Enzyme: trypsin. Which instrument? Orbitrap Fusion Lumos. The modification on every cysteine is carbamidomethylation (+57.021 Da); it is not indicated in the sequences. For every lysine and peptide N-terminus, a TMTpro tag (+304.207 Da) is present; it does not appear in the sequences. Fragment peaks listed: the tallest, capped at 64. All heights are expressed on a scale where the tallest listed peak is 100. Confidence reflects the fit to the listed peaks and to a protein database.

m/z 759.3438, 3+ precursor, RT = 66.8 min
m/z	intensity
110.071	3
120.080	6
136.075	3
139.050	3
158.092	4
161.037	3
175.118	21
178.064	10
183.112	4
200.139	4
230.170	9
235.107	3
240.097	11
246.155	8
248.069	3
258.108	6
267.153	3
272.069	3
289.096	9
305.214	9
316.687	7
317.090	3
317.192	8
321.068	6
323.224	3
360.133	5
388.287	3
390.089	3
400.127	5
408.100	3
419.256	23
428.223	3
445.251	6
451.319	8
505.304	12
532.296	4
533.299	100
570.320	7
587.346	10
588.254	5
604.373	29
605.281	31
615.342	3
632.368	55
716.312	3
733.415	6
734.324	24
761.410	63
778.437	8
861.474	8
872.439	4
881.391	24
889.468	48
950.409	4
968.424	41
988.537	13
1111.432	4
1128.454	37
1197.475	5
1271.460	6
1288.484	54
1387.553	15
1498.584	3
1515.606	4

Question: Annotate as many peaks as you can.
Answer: 175.118: y1; 246.155: y2; 317.192: y3; 445.251: y4; 605.281: y5; 734.324: y6; 881.391: y7; 968.424: y8; 1128.454: y9; 1288.484: y10; 1387.553: y11; 1515.606: y12; 419.256: b1; 533.299: b2; 632.368: b3; 761.410: b4; 889.468: b5; 988.537: b6; 158.092: y1-NH3; 428.223: y4-NH3; 588.254: y5-NH3; 716.312: y6-H2O; 950.409: y8-H2O; 1111.432: y9-NH3; 1271.460: y10-NH3; 1498.584: y12-NH3; 615.342: b3-NH3; 872.439: b5-NH3; 505.304: a2; 604.373: a3; 733.415: a4; 861.474: a5; 235.107: internal-SF; 240.097: internal-EQ-H2O; 248.069: internal-CS; 258.108: internal-EQ; 289.096: internal-CQ; 321.068: internal-CC; 360.133: internal-CQA; 390.089: internal-CCS-H2O; 408.100: internal-CCS; 120.080: immonium F; 305.214: tag ion

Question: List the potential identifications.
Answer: NNVEQVCCSFECQAAR [99%]

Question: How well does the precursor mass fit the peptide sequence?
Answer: m/z calculated: 759.3441. Resulting error: -0.4 ppm.